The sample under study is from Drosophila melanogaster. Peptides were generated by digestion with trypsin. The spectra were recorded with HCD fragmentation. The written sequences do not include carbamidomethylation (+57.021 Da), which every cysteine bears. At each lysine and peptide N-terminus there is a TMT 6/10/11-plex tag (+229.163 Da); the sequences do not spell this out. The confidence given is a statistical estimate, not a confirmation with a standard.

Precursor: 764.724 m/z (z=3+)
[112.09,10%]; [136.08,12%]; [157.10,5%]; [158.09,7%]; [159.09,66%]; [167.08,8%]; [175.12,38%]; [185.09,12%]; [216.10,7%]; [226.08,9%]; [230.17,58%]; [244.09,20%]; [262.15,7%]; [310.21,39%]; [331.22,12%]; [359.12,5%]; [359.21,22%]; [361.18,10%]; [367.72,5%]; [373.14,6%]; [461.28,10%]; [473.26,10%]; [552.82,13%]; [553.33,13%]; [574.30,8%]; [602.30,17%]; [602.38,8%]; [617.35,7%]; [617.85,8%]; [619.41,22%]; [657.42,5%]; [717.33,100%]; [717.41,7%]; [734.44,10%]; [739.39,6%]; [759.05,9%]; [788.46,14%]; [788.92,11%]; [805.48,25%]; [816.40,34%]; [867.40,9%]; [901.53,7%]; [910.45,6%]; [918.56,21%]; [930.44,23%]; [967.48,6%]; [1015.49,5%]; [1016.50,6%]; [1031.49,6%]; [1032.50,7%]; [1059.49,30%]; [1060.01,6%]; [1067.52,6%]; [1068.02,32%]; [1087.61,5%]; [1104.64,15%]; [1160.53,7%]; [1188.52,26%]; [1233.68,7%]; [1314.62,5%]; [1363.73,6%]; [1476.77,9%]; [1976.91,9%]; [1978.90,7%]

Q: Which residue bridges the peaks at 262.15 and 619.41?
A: The residue matching the gap of 357.26 is lysine (K) with a TMT 6/10/11-plex tag, residue mass 357.26.

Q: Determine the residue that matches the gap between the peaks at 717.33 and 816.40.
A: The spacing comes out at 99.07. That corresponds to valine (V), residue mass 99.07.

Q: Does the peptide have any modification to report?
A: Modifications to report: none.

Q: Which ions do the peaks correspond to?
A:
717.33	b4
159.09	immonium W
230.17	tag ion
310.21	y3 2+
175.12	y1
816.40	b5
1059.49	b7
1188.52	b8
805.48	y5
930.44	b6
359.21	b1
619.41	y3
918.56	y6
244.09	internal-NE
602.30	b3
1104.64	y7
788.46	y5-NH3
553.33	y7 2+ M+1
552.82	y7 2+
331.22	a1
473.26	b2
734.44	y4
112.09	immonium R-NH3
1476.77	y10
759.05	prec-NH3 3+
226.08	internal-NE-H2O
602.38	y3-NH3
617.85	y8 2+ M+1
574.30	a3
1032.50	a7 M+1
1233.68	y8
617.35	y8 2+
717.41	y4-NH3
262.15	y2
901.53	y6-NH3
158.09	y1-NH3
216.10	internal-NE-CO
1160.53	a8
967.48	y14 2+
1031.49	a7
373.14	internal-NEE
359.12	internal-NED
367.72	y4 2+
657.42	internal-LADK
1087.61	y7-NH3

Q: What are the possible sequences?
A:
  ENEDVNEEWLADKSR - 99%

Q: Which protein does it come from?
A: NADH-ubiquinone oxidoreductase 75 kDa subunit, mitochondrial (ND-75, Q94511), residues 291 to 305 (shared; other genes: 1).

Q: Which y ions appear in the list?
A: y1, y2, y3, y4, y5, y6, y7, y8, y10 and y14.